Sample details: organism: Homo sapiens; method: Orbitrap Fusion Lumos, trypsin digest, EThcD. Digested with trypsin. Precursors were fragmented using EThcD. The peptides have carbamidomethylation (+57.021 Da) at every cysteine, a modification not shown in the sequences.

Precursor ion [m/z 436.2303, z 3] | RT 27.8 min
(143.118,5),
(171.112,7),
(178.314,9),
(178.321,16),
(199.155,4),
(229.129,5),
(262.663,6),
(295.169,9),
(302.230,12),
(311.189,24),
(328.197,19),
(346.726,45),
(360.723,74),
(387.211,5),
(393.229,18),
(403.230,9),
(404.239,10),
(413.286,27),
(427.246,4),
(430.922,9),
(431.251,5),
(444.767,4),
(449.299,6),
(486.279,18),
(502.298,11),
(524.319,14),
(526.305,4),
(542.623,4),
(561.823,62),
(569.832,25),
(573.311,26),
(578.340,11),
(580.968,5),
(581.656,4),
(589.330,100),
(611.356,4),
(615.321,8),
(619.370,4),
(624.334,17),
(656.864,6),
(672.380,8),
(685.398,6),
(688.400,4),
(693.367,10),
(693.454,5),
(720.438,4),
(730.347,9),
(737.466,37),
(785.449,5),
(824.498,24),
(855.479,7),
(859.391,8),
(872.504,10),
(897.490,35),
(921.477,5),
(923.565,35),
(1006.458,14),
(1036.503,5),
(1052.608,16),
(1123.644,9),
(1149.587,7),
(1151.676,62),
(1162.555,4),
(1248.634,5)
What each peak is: 302.230 -> c2 | 387.211 -> z3 | 403.230 -> y3 | 449.299 -> c3 | 486.279 -> z4 | 502.298 -> y4 | 578.340 -> c4 | 615.321 -> z5 | 693.367 -> c5 | 730.347 -> z6 | 859.391 -> z7 | 921.477 -> c7 | 1006.458 -> z8 | 1036.503 -> c8 | 1149.587 -> c9 | 1162.555 -> z9
Peptide candidates:
1. KRFEDEVDLR (confidence 90%)
Modifications: none; Error: +1.0 ppm; Cleavages seen: 9 of 9; Precursor neutral mass: 1305.669 Da; Residues whose order the peaks leave open: none
Likely also present: AVKPQPVSVEVR/3 at m/z 436.93, with 171.112 -> b2 | 524.319 -> b5 | 589.330 -> y5 | 688.400 -> y6 | 720.438 -> b7 | 785.449 -> y7